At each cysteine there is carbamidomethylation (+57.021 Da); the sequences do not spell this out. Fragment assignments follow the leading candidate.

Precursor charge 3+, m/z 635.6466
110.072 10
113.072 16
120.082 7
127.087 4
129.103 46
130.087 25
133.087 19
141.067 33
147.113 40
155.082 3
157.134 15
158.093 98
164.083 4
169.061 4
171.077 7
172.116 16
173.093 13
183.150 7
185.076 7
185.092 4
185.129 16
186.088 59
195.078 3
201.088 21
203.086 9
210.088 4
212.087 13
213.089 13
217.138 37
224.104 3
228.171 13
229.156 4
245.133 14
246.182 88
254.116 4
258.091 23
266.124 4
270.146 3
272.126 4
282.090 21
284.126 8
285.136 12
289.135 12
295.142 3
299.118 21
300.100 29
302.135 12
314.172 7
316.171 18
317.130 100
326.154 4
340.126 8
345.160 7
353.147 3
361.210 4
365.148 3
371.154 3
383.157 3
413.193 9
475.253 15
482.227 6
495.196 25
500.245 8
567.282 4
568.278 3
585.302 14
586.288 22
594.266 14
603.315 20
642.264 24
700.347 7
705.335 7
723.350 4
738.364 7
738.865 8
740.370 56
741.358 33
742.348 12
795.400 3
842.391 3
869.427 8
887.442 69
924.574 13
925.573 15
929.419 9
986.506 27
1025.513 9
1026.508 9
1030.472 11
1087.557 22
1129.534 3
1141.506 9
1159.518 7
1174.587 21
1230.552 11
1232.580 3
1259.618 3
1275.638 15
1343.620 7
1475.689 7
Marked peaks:
imm H	110.072
imm F	120.082
y1-H2O	129.103
y1-NH3	130.087
y1	147.113
LA-CO internal	157.134
a2	158.093
b2-NH3	169.061
AE-CO internal	173.093
LA internal	185.129
b2	186.088
AE internal	201.088
AM internal	203.086
ML-CO internal	217.138
y2-H2O	228.171
y2-NH3	229.156
ML internal	245.133
y2	246.182
HQ internal	266.124
AET-H2O internal	284.126
FH internal	285.136
a3	289.135
b3-H2O	299.118
b3-NH3	300.100
AET internal	302.135
LAE internal	314.172
AML internal	316.171
b3	317.130
y3	361.210
FHQ internal	413.193
y4	475.253
HQND internal	495.196
y5-H2O	585.302
y5-NH3	586.288
y5	603.315
y6-NH3	723.350
y13^2	738.364
y13^2 M+1	738.865
y6	740.370
y7-H2O	869.427
y7	887.442
y8	986.506
y9	1087.557
y10	1174.587
y11	1275.638
Best match: NAMLAETSTVFHQNDVK
Reliability: 0.99
Modified residues: none
Theoretical neutral mass: 1903.9098 Da
Backbone bonds with an ion: 14 of 16
From protein: Transmembrane protein 70, mitochondrial (TMEM70, Q9BUB7)
Residues: 185-201
Organism: Homo sapiens

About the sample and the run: The sample originates from Homo sapiens. Fragmentation mode: HCD.